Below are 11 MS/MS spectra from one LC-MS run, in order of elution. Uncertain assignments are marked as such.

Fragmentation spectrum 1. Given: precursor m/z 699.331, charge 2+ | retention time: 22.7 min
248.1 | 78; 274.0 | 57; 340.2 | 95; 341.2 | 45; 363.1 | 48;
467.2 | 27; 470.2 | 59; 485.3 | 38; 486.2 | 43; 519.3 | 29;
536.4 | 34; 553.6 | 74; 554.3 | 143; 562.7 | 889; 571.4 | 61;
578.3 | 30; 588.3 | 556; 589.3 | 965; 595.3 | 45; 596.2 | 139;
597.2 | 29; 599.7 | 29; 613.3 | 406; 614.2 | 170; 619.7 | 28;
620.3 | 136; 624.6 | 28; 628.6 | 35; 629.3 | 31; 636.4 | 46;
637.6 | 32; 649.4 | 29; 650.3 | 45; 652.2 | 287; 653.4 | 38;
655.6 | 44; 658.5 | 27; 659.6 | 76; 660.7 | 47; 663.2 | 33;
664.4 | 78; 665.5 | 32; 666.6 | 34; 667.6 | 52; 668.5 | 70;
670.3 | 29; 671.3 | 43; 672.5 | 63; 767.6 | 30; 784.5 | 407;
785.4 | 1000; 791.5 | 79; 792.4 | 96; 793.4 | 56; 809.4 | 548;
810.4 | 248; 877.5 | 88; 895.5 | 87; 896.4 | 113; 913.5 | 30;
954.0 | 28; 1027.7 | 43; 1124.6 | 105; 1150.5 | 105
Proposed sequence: TGDPNQPVPQ[+0.9840]DTK
Confidence: moderate
Other contenders: TGDPNQ[+0.9840]PVPQDTK (very weak)
What each peak is for the first candidate:
248.1	y2
274.0	b3
363.1	y3
467.2	b5-H2O
485.3	b5
562.7	y10(2+)
589.3	y5
595.3	b6-H2O
596.2	b6-NH3
597.2	b6-NH3 M+1
613.3	b6
614.2	b6 M+1
620.3	y11(2+)
670.3	y6-H2O
671.3	y6-NH3
785.4	y7
791.5	b8-H2O
792.4	b8-NH3
793.4	b8-NH3 M+1
809.4	b8
810.4	b8 M+1
895.5	y8-H2O
896.4	y8-NH3
913.5	y8
1124.6	y10
1150.5	b11

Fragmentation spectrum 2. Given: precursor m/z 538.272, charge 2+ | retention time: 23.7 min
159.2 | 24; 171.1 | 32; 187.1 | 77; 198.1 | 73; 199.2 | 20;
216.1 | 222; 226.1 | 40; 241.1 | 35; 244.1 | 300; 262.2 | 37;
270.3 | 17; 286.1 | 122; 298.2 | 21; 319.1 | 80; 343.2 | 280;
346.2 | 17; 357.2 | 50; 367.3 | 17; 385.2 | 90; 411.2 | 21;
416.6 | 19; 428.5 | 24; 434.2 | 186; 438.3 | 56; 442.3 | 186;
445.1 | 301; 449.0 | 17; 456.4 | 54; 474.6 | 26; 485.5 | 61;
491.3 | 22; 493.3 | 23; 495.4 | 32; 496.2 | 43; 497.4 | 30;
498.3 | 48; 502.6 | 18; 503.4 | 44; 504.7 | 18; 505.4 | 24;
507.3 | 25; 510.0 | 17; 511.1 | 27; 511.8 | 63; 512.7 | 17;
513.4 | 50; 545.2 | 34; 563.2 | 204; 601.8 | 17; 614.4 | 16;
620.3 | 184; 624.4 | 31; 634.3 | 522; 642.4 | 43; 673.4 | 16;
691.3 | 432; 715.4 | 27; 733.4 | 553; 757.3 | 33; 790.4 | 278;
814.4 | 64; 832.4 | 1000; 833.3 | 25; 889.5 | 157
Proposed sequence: no peptide assigned

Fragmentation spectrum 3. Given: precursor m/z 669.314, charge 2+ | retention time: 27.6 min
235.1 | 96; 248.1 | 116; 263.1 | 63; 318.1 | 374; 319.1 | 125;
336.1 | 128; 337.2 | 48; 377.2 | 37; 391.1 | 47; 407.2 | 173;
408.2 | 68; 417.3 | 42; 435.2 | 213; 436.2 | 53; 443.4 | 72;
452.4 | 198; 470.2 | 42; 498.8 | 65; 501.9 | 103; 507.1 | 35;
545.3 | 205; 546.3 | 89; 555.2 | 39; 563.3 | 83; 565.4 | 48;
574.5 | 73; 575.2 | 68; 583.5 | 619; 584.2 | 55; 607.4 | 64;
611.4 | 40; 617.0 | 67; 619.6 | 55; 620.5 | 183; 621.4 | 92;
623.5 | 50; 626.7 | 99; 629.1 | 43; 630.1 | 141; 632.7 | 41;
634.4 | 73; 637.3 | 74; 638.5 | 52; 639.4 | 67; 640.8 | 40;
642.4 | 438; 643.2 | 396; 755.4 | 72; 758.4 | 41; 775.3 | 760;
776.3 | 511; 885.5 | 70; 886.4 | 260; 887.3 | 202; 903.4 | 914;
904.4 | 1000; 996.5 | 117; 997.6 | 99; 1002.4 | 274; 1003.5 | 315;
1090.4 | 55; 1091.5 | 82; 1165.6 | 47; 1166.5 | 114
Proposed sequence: ATYVQDS[+27.9949]PAETK
Confidence: strong
What each peak is:
248.1	y2
318.1	b3-H2O
336.1	b3
377.2	y3
407.2	a4
417.3	b4-H2O
435.2	b4
436.2	b4 M+1
452.4	y8(2+)
501.9	y9(2+)
545.3	y5 or b5-H2O
563.3	b5
583.5	y10(2+)
775.3	y7
885.5	y8-H2O
886.4	y8-NH3
903.4	y8
1002.4	y9
1090.4	b10
1165.6	y10

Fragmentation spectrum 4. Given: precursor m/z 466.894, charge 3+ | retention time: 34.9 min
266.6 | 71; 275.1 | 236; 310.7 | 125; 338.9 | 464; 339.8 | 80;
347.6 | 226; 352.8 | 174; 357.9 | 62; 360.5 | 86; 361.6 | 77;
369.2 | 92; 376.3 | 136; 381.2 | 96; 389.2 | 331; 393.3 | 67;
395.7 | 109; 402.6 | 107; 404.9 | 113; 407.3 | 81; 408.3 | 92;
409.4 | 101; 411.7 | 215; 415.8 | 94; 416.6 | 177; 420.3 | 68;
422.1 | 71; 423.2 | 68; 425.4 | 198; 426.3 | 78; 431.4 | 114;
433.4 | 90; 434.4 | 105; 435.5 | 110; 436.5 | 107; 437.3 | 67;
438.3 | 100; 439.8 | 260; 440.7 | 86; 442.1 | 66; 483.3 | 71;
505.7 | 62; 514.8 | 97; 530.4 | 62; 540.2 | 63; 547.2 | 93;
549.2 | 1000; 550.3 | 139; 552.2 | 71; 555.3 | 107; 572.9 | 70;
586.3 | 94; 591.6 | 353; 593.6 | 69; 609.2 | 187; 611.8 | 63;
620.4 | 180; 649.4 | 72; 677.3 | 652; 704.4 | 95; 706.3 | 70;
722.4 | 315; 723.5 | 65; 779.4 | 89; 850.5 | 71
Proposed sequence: TDKYTLGAC[+57.0215]S[+27.9949]VR
Confidence: strong
What each peak is:
275.1	y4(2+)
310.7	y5(2+)
338.9	y6(2+)
352.8	b6-H2O(2+)
381.2	b7-H2O(2+)
389.2	y3
395.7	y7(2+)
505.7	b9(2+)
549.2	y4
550.3	y4 M+1
591.6	y10(2+)
609.2	b5
620.4	y5
649.4	y11(2+)
677.3	y6
722.4	b6
723.5	b6 M+1
779.4	b7
850.5	b8

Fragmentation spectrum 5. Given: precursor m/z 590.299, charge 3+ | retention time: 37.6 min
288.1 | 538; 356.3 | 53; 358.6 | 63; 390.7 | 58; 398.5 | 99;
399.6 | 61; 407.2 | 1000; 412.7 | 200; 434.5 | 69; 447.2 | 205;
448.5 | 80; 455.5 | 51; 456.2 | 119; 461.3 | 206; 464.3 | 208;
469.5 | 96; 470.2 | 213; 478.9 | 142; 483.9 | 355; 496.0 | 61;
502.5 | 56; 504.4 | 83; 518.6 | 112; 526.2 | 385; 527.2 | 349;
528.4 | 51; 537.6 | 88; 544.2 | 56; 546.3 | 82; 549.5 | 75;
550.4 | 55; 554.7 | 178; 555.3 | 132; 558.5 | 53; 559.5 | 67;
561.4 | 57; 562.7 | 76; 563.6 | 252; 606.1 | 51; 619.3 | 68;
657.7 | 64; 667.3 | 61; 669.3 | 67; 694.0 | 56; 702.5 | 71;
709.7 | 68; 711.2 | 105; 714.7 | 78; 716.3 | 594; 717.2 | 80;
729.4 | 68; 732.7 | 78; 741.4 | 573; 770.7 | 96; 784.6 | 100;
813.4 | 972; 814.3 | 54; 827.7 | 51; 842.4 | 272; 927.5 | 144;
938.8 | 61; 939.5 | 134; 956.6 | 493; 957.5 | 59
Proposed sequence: K[+27.9949]RDEATLNPPDTDIR
Confidence: weak
Other contenders: [+27.9949]-KRDEATLNPPDTDIR (very weak); KRDEAT[+27.9949]LNPPDTDIR (very weak)
What each peak is for the first candidate:
288.1	y2
358.6	y6(2+)
407.2	y7(2+)
412.7	b7-H2O(2+)
464.3	y8(2+)
470.2	b8-NH3(2+) or b8-H2O(2+)
478.9	b8(2+)
619.3	y5
716.3	y6
717.2	y6 M+1
729.4	b6
741.4	b13(2+)
813.4	y7
814.3	y7 M+1
842.4	b7
927.5	y8
939.5	b8-NH3
956.6	b8
957.5	b8 M+1

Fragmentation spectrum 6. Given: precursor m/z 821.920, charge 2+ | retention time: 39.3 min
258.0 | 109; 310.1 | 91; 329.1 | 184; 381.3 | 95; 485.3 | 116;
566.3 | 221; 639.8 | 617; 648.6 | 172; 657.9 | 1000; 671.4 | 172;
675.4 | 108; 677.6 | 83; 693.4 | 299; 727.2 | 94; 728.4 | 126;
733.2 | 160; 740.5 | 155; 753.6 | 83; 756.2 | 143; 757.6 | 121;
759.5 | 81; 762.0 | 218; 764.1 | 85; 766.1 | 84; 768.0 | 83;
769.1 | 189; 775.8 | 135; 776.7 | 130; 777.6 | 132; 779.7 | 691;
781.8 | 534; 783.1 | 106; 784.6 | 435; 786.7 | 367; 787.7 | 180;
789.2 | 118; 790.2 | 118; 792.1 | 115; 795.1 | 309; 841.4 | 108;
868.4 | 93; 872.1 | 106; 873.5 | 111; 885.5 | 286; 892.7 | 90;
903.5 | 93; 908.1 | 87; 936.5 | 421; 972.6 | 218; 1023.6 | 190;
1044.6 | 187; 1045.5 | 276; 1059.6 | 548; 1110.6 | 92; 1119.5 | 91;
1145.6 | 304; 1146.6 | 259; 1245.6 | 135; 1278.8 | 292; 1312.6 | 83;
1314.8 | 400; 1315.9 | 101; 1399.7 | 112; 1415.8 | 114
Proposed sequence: [+27.9949]-SAAAPSASSTPTAIASPK
Confidence: weak
Other contenders: S[+27.9949]AAAPSASSTPTAIASPK (very weak)
What each peak is for the first candidate:
329.1	b4
485.3	a6
566.3	b7-H2O
657.9	y14(2+)
671.4	b8
740.5	b9-H2O
784.6	y8
841.4	b10-H2O
885.5	y9
972.6	y10
1059.6	y11
1110.6	b13-H2O
1312.6	b15
1314.8	y14
1315.9	y14 M+1
1399.7	b16

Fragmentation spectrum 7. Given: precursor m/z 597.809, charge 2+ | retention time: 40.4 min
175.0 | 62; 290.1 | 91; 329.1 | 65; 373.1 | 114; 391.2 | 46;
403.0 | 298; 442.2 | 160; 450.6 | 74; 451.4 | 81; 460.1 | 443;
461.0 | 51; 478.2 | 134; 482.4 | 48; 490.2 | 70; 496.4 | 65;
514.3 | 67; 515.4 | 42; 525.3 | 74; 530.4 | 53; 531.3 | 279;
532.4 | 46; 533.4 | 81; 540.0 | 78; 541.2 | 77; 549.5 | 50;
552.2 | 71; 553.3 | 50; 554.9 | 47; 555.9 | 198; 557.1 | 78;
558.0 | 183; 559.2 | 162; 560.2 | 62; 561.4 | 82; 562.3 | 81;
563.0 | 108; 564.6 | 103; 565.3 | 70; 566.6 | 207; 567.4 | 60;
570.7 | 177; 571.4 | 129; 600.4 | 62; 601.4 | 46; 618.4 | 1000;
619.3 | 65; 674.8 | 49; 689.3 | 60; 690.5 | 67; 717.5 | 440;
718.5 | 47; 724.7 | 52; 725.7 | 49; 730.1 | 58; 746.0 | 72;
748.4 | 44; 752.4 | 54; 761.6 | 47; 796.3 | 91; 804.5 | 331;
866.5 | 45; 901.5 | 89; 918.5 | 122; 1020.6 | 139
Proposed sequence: [+27.9949]-TFNSVSKIDR
Confidence: moderate
Other contenders: T[+27.9949]FNSVSKIDR (very weak)
What each peak is for the first candidate:
175.0	y1
290.1	y2
373.1	b3-H2O
391.2	b3
403.0	y7(2+) or y3
460.1	y8(2+)
478.2	b4
514.3	y4-NH3
531.3	y4
532.4	y4 M+1
533.4	y9(2+)
600.4	y5-H2O
618.4	y5
619.3	y5 M+1
717.5	y6
718.5	y6 M+1
804.5	y7
901.5	y8-NH3
918.5	y8
1020.6	b9

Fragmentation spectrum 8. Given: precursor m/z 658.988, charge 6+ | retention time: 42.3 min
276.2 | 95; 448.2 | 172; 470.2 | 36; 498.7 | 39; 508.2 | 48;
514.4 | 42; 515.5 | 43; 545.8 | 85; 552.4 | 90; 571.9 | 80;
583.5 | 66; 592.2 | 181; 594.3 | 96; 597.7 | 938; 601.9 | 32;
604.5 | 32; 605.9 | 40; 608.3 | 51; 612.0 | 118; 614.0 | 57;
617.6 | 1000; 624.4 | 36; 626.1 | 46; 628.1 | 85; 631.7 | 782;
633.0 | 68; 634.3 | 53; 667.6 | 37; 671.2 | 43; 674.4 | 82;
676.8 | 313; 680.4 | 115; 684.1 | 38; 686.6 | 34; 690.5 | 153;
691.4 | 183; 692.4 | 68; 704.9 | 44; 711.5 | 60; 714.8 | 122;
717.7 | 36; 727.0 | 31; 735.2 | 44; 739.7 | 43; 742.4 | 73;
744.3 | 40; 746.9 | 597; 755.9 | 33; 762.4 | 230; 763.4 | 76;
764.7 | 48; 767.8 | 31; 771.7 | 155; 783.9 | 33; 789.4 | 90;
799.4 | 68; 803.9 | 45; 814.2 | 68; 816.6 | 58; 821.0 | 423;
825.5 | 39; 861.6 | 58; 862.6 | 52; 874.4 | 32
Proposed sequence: unassigned

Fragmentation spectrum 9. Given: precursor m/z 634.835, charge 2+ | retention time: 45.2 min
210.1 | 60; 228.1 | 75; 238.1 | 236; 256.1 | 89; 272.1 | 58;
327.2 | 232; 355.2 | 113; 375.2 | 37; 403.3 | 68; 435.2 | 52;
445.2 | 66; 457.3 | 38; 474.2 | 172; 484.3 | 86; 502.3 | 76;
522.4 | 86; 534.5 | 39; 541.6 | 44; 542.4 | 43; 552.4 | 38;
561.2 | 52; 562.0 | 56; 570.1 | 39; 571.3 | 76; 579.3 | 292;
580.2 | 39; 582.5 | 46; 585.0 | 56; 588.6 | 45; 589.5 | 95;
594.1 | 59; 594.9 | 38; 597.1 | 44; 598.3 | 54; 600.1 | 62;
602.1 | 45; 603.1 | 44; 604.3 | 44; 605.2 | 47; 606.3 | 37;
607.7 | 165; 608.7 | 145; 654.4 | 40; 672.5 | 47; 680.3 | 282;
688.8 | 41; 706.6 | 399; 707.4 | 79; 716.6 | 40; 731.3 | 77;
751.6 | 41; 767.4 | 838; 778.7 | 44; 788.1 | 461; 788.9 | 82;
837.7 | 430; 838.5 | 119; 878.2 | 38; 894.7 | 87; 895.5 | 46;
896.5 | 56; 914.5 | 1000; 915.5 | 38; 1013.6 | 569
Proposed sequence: [+27.9949]-KVVFSTGSYPR
Confidence: weak
Other contenders: K[+27.9949]VVFSTGSYPR (very weak)
What each peak is for the first candidate:
238.1	b2-H2O
256.1	b2
272.1	y2
327.2	a3
355.2	b3
435.2	y3
474.2	a4
484.3	b4-H2O
502.3	b4
522.4	y4
571.3	b5-H2O
579.3	y5
580.2	y5 M+1
589.5	b5
672.5	b6-H2O
680.3	y6
767.4	y7
896.5	y8-H2O
914.5	y8
915.5	y8 M+1
1013.6	y9

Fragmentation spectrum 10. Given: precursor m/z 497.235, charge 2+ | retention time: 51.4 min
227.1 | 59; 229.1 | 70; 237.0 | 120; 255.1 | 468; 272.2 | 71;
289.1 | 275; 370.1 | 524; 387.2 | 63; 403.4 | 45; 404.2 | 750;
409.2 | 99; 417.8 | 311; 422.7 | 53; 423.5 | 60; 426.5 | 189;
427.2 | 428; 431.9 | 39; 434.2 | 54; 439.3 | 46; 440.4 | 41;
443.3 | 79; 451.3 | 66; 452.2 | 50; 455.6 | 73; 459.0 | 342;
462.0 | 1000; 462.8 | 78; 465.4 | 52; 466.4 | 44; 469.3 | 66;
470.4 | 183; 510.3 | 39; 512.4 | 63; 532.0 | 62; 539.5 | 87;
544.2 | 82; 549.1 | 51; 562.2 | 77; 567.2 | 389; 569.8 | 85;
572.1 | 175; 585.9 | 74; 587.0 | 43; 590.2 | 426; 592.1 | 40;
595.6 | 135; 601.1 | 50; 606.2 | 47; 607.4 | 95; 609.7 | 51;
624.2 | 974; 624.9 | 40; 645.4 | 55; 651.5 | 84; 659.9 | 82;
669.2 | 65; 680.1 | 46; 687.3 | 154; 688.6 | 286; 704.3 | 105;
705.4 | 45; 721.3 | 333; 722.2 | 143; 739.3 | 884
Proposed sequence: [+27.9949]-LLDGYDNR
Confidence: strong
What each peak is:
227.1	a2
237.0	b2-H2O
255.1	b2
272.2	y2-NH3
289.1	y2
370.1	b3
404.2	y3
409.2	b4-H2O
427.2	b4
562.2	a5
567.2	y4
590.2	b5
606.2	y5-H2O
624.2	y5
687.3	b6-H2O
739.3	y6

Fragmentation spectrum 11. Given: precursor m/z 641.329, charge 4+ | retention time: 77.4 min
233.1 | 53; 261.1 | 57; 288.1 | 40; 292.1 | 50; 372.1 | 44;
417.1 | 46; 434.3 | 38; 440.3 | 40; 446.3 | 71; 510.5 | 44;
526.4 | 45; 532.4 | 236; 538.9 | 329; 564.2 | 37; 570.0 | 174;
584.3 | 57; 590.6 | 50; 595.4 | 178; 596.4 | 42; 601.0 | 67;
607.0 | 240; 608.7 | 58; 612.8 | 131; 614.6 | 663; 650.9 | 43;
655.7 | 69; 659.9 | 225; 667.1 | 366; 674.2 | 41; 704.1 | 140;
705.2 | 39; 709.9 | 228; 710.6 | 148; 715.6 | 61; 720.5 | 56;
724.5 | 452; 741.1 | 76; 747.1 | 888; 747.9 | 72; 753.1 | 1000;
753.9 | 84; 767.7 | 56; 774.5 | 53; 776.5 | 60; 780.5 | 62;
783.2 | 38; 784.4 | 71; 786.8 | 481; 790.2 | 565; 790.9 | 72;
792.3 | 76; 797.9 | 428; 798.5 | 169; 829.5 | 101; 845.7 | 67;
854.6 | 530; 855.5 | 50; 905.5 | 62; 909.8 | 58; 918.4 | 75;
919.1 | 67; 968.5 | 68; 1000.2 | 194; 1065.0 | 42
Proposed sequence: [+57.0215]-FTEEYQLFEELGKGAFSVVRR
Confidence: very weak
Other contenders: FTE[+57.0215]EYQLFEELGKGAFSVVRR (very weak); FTEE[+57.0215]YQLFEELGKGAFSVVRR (very weak)
What each peak is for the first candidate:
288.1	b2-H2O
532.4	y14(3+)
538.9	y10(2+)
564.2	b4
570.0	y15(3+)
595.4	y11(2+)
612.8	y16(3+)
659.9	y12(2+)
667.1	y17(3+)
724.5	y13(2+)
753.1	y19(3+)
786.8	y20(3+)
797.9	y14(2+)
854.6	y15(2+)
968.5	b7
1000.2	y17(2+)

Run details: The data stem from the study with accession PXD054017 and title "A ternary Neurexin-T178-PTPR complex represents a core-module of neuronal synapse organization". Organisms in this study: Mus musculus and Rattus norvegicus. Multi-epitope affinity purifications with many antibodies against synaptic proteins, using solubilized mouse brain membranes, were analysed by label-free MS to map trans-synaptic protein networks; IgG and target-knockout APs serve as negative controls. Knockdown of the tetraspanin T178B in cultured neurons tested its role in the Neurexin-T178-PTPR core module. Experimental condition: material: brain membrane fraction; treatment: affinity purification with anti-GBRA1; method: Orbitrap Elite, CID top10. Digestion was done with trypsin. Expect fragment mass errors of up to 0.5 m/z.